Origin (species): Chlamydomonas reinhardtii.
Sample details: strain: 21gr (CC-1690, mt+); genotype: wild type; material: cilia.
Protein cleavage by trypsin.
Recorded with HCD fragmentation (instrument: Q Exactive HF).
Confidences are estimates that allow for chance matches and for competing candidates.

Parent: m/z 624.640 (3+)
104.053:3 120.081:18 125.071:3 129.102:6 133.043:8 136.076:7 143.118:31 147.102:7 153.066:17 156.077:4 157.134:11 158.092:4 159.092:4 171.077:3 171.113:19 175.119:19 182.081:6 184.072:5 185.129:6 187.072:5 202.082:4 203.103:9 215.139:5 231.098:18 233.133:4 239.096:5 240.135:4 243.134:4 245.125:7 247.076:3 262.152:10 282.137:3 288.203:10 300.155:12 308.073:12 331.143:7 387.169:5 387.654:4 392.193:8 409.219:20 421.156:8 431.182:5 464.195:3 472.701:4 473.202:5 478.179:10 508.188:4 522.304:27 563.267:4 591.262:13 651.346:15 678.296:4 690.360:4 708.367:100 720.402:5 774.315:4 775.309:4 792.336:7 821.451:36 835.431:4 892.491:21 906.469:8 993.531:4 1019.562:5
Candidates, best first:
- AVC[+57.0215]M[+15.9949]ISNSTAIGEIFSR | confident
Elemental formula: C78H130N22O27S2
Calculated monoisotopic mass: 1870.8917 Da
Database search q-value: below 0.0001
Measured neutral mass: 1870.898 Da
Order not shown by the fragments: A1-V2
Matched peaks: immonium M 104.053, immonium F 120.081, immonium C(cam) 133.043, a2 143.118, int AI-CO 157.134, y1-NH3 158.092, b2 171.113, y1 175.119, int SN-H2O 184.072, int AI 185.129, int GE 187.072, int SN 202.082, int EI-CO 215.139, int EI 243.134, y2-NH3 245.125, y2 262.152, int IGE 300.155, int C[+57.0215]M[+15.9949] 308.073, b3 331.143, y3-NH3 392.193, y3 409.219, int C[+57.0215]M[+15.9949]I 421.156, b4 478.179, int C[+57.0215]M[+15.9949]IS 508.188, y4 522.304, a5 563.267, b5 591.262, y5 651.346, b6 678.296, y6-H2O 690.360, y6 708.367, b7-NH3 775.309, b7 792.336, y7 821.451, y8 892.491, y9 993.531